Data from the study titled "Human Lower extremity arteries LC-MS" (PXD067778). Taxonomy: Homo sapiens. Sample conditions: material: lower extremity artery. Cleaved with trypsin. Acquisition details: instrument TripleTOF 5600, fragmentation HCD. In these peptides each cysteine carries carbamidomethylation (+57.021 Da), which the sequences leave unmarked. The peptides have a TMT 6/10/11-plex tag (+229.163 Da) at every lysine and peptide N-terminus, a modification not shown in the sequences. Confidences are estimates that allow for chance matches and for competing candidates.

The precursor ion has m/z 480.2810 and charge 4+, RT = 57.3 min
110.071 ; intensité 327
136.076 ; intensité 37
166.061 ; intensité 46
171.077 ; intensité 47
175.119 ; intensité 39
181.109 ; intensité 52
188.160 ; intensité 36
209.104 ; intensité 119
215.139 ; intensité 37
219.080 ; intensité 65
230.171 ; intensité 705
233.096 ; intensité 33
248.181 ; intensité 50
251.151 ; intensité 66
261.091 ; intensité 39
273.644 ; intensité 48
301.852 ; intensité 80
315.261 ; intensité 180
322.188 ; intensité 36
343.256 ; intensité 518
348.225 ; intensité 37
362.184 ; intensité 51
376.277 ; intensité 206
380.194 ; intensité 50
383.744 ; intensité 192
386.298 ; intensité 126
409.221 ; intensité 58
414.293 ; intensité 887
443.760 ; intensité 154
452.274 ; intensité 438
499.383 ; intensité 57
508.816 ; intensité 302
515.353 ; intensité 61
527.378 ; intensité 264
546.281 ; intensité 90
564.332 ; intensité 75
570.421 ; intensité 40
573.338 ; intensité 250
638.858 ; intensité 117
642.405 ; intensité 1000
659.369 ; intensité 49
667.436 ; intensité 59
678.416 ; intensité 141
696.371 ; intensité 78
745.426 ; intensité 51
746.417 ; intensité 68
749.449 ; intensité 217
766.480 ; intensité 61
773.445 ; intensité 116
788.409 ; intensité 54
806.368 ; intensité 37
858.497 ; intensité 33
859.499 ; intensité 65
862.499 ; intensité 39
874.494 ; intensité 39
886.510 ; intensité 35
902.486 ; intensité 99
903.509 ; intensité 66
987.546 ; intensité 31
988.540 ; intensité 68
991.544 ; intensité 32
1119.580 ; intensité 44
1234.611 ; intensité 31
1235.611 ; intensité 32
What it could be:
1) LALDMEIHAYRK - high, 99%
Chemical formula: C81[13C]8H146N20[15N]2O22S | Mass error: +1.9 ppm | Share of listed intensity explained: 85% | Backbone bonds with an ion: 10 of 11 | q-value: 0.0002 | Protein's organism: Homo sapiens | Precursor neutral mass: 1917.095 Da | Order not fixed by the main ion series: Y10-R11
Peak labels:
110.071 ; intensité 327 imm H
136.076 ; intensité 37 imm Y
166.061 ; intensité 46 n/a
171.077 ; intensité 47 n/a
175.119 ; intensité 39 n/a
181.109 ; intensité 52 int. HA-CO
188.160 ; intensité 36 n/a
209.104 ; intensité 119 int. HA
215.139 ; intensité 37 n/a
219.080 ; intensité 65 n/a
230.171 ; intensité 705 whole tag
233.096 ; intensité 33 int. ME-CO
248.181 ; intensité 50 n/a
251.151 ; intensité 66 int. IH
261.091 ; intensité 39 int. ME
273.644 ; intensité 48 n/a
301.852 ; intensité 80 y5+++
315.261 ; intensité 180 a1
322.188 ; intensité 36 int. IHA
343.256 ; intensité 518 b1
348.225 ; intensité 37 y3++
362.184 ; intensité 51 int. EIH-H2O
376.277 ; intensité 206 y1
380.194 ; intensité 50 int. EIH
383.744 ; intensité 192 y4++
386.298 ; intensité 126 a2
409.221 ; intensité 58 n/a
414.293 ; intensité 887 b2
443.760 ; intensité 154 y5-NH3++
452.274 ; intensité 438 y5++
499.383 ; intensité 57 a3
508.816 ; intensité 302 y6++
515.353 ; intensité 61 y2-NH3
527.378 ; intensité 264 b3
546.281 ; intensité 90 n/a
564.332 ; intensité 75 y7-H2O++
570.421 ; intensité 40 n/a
573.338 ; intensité 250 y7++
638.858 ; intensité 117 y8++
642.405 ; intensité 1000 b4
659.369 ; intensité 49 n/a
667.436 ; intensité 59 n/a
678.416 ; intensité 141 y3-NH3
696.371 ; intensité 78 y9++
745.426 ; intensité 51 n/a
746.417 ; intensité 68 n/a
749.449 ; intensité 217 y4-NH3
766.480 ; intensité 61 y4
773.445 ; intensité 116 b5
788.409 ; intensité 54 n/a
806.368 ; intensité 37 n/a
858.497 ; intensité 33 n/a
859.499 ; intensité 65 n/a
862.499 ; intensité 39 n/a
874.494 ; intensité 39 a6
886.510 ; intensité 35 y5-NH3
902.486 ; intensité 99 b6
903.509 ; intensité 66 n/a
987.546 ; intensité 31 n/a
988.540 ; intensité 68 n/a
991.544 ; intensité 32 n/a
1119.580 ; intensité 44 n/a
1234.611 ; intensité 31 n/a
1235.611 ; intensité 32 n/a